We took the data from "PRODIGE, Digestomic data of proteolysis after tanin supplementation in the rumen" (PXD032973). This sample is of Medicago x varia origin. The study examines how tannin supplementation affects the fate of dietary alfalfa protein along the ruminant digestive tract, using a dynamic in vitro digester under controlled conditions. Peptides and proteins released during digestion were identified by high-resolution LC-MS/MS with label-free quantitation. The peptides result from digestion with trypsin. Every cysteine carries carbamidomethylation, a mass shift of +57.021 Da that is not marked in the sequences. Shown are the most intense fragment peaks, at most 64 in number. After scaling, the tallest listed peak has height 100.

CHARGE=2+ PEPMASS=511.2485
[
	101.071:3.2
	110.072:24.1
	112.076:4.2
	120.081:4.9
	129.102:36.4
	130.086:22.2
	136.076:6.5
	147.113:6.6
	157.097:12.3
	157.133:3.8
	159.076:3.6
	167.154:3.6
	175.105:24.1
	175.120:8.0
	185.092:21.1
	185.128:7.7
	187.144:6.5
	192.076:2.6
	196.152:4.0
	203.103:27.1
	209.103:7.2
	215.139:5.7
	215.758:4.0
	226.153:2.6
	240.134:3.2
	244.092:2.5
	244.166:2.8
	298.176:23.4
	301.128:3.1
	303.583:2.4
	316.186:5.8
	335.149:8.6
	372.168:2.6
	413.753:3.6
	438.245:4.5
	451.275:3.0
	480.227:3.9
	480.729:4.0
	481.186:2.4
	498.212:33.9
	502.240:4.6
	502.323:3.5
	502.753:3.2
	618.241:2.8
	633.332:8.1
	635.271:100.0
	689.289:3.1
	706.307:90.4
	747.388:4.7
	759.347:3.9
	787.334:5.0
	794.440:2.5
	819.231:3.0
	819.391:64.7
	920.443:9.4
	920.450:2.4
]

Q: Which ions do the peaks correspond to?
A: 175.120 -> y1 +R, 335.149 -> y2 +C, 498.212 -> y3 +Y, 635.271 -> y4 +H, 706.307 -> y5 +A, 819.391 -> y6 +L, 920.443 -> y7 +T, 203.103 -> b2 +TT, 316.186 -> b3 +L, 481.186 -> y3-NH3, 618.241 -> y4-NH3, 185.092 -> b2-H2O, 298.176 -> b3-H2O, 175.105 -> a2, 502.240 -> prec-H2O²⁺, 157.133 -> internal LA-CO, 185.128 -> internal LA, 187.144 -> internal TL-CO, 209.103 -> internal AH, 215.139 -> internal TL, 301.128 -> internal HY, 372.168 -> internal AHY, 110.072 -> imm H, 136.076 -> imm Y

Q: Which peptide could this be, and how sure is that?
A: TTLAHYCR, 99%

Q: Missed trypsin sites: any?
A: None present.